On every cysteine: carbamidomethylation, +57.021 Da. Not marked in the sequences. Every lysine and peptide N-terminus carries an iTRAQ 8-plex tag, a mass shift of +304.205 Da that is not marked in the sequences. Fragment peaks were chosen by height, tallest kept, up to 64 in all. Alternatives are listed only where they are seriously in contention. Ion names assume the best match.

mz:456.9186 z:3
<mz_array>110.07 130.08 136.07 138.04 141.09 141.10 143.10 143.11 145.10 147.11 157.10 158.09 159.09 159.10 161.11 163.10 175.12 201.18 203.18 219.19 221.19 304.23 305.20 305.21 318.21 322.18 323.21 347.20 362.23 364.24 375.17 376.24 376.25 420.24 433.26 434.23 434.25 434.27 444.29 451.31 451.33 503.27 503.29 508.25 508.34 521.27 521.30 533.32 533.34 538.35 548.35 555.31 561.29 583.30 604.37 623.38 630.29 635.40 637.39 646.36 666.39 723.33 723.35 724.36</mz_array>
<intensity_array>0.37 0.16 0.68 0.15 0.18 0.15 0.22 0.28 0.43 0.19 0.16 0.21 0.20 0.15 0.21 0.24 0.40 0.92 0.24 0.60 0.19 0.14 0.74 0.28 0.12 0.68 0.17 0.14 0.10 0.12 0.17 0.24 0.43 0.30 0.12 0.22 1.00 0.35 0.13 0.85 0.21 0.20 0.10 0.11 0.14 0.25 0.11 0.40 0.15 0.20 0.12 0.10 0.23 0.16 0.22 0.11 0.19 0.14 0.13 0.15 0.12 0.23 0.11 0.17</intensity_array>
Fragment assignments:
| m/z | ion |
|---|---|
| 175.12 | y1 +R |
| 322.18 | y2 +F |
| 508.25 | y4 +AD |
| 723.33 | y6 +SQ |
| 434.25 | b1 +E |
| 533.32 | b2 +V |
| 158.09 | y1-NH3 |
| 305.21 | tag ion |
Leading candidate: EVLSQADFR (confident, 99%)
Molecular formula: C53[13C]7H97N16[15N]O19 | Error: -0.9 ppm | Backbone bonds with an ion: 6 of 8 | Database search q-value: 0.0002

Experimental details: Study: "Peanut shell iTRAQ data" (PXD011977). The origin of the sample is Arachis hypogaea. Digestion enzyme: trypsin. Source instrument: TripleTOF 5600.